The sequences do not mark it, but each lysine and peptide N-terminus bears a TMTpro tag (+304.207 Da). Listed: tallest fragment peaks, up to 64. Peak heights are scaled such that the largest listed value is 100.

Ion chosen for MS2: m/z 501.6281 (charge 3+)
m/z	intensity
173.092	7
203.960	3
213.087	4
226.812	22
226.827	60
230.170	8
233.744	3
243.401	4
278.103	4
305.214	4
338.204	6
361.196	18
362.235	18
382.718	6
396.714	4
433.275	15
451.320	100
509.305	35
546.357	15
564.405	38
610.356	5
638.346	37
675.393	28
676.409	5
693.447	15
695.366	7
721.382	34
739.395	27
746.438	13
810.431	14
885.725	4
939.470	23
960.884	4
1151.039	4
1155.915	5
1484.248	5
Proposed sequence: GFETAEIK, 99%
Modifications: only the fixed ones
Formula: C56[13C]14H113N11[15N]4O20
Calculated monoisotopic mass: 1501.8637 Da
Share of listed intensity explained: 59%
Bond coverage: 7 of 7
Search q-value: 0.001
Protein: Outer membrane protein beta-barrel domain-containing protein (Bd0100, Q6MRI0)
Peaks accounted for:
y(1): 451.320
y(2): 564.405
y(3): 693.447
b(1): 362.235
b(2): 509.305
b(3): 638.346
b(4): 739.395
b(5): 810.431
b(6): 939.470
b(4)-H2O: 721.382
a(3): 610.356
int(TA): 173.092
cleaved tag: 305.214

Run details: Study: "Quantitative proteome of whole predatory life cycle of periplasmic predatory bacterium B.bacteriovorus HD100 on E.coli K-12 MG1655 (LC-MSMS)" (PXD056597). Biological source: Bdellovibrio bacteriovorus HD100. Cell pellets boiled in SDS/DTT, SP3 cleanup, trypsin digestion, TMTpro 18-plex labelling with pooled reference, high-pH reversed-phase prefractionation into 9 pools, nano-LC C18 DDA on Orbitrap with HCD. Experimental condition: strain: HD100 and K-12 MG1655; material: cell pellet; genotype: wild type; medium: Ca/HEPES buffer. The proteins underwent trypsin digestion. Spectra from Orbitrap Fusion Lumos.